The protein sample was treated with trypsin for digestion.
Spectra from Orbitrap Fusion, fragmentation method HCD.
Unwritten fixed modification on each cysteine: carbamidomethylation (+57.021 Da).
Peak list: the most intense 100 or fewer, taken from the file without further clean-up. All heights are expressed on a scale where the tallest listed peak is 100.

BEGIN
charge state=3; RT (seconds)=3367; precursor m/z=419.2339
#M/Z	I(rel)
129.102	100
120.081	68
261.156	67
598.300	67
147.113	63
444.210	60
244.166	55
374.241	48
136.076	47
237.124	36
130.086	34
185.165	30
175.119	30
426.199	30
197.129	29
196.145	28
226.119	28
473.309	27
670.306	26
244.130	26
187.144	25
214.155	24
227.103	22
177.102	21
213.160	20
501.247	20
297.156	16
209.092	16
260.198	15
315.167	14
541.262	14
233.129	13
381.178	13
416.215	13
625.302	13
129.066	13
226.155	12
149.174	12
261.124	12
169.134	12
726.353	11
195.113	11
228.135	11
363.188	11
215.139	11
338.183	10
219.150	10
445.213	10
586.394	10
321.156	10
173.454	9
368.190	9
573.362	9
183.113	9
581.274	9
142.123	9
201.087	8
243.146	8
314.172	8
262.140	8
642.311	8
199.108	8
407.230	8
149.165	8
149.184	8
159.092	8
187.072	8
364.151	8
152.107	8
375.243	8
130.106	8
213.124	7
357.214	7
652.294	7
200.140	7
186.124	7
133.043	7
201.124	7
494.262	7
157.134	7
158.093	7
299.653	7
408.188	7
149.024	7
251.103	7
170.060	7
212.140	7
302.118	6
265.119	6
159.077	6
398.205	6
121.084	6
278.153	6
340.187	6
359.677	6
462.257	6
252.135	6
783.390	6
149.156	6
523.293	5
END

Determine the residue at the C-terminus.
Lysine, symbol K.

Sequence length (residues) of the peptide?
It has 11 residues.

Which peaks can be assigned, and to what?
m/z 147.113: y1 +K
m/z 261.156: y2 +N
m/z 374.241: y3 +L
m/z 473.309: y4 +V
m/z 586.394: y5 +L
m/z 186.124: b2 +KG
m/z 315.167: b3 +E
m/z 444.210: b4 +E
m/z 541.262: b5 +P
m/z 670.306: b6 +E
m/z 783.390: b7 +L
m/z 129.102: y1-H2O
m/z 130.086: y1-NH3
m/z 243.146: y2-H2O
m/z 244.130: y2-NH3
m/z 357.214: y3-NH3
m/z 297.156: b3-H2O
m/z 426.199: b4-H2O
m/z 652.294: b6-H2O
m/z 416.215: a4
m/z 642.311: a6
m/z 340.187: int(PEL)
m/z 130.106: y1-H2O 13C
m/z 375.243: y3 13C
m/z 445.213: b4 13C

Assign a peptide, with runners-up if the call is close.
- KGEEPELVLNK: 0.99

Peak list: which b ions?
b2, b3, b4, b5, b6 and b7.

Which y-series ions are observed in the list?
y1, y2, y3, y4 and y5.

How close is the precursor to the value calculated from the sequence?
Calculation gives m/z 419.2346, hence an error of -1.7 ppm.

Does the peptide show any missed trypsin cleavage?
1 left uncut: after K1.